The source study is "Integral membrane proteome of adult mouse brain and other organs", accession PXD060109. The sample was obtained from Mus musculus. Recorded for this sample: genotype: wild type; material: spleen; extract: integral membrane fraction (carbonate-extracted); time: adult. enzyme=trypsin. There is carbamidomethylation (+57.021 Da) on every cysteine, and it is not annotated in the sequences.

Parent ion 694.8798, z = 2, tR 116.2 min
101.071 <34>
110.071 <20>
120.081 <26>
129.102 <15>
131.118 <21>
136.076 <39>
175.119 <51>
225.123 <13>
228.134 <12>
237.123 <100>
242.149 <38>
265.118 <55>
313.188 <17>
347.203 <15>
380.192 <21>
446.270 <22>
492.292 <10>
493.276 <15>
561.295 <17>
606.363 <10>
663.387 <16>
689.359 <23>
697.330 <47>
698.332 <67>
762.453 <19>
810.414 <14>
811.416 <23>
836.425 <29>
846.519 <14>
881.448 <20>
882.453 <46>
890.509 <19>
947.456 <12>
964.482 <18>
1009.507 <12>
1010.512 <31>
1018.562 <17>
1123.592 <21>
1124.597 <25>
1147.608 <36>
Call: LQEGDLQLGFLR, 0.90
Modified residues: none | Elemental formula: C62H101N17O19 | Precursor error: -0.7 ppm | Intensity explained: 23% | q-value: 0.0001 | Species: Mus musculus | Observed mass: 1387.745 Da | Order taken from the database: L1-Q2, G4-D5, L6-L8, G9-L11
Assigned peaks: 101.071 (immonium Q), 120.081 (immonium F), 175.119 (y1), 225.123 (b2-NH3), 242.149 (b2), 492.292 (y4), 846.519 (y7), 1018.562 (y9), 1147.608 (y10)
Probably co-isolated: ELHLLGVQVQQFQDVATR (3+, m/z 694.38): 347.203 (y3), 380.192 (b3), 446.270 (y4), 493.276 (b4), 561.295 (y5), 606.363 (b5), 689.359 (y6), 762.453 (b7), 836.425 (y7), 890.509 (b8), 964.482 (y8)